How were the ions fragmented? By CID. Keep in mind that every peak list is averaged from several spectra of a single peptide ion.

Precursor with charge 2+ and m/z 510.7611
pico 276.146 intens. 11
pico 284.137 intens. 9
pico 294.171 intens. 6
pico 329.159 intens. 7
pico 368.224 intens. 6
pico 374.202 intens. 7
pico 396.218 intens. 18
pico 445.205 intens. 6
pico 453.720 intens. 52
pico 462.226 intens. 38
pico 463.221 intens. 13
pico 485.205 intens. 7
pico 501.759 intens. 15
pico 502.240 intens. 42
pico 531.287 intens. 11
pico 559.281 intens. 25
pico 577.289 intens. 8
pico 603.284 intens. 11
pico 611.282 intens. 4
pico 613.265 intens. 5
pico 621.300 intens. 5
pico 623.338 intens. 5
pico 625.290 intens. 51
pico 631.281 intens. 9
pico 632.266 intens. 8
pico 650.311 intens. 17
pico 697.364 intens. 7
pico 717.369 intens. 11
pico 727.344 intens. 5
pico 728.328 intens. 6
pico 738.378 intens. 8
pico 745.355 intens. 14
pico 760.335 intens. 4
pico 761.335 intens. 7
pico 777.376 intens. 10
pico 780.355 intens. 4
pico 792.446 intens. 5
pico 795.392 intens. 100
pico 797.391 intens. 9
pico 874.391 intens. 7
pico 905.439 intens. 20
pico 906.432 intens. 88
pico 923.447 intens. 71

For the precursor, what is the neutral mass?
That works out to 1019.508 Da: (m/z − 1.00728) × 2.

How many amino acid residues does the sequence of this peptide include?
The peptide is 8 residues long.

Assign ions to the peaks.
y2 +EK (276.146); y3 +W (462.226); y4 +Y (625.290); y5 +I (738.378); y6 +G (795.392); y7 +Q (923.447); b4 (396.218); b5 +Y (559.281); b6 +W (745.355); b7 +E (874.391); y3-NH3 (445.205); y6-H2O (777.376); y7-H2O (905.439); y7-NH3 (906.432); y7-NH3²⁺ (453.720); b6-H2O (727.344); b6-NH3 (728.328); a4 (368.224); a5 (531.287); a6 (717.369); precursor-NH3²⁺ (502.240); IYW internal (463.221)

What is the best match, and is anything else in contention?
PQGIYWEK
Certainty: firm

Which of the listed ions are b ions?
b4, b5, b6 and b7.

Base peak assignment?
m/z 795.392, ion y6, the last 6 residues (GIYWEK), charge 1+.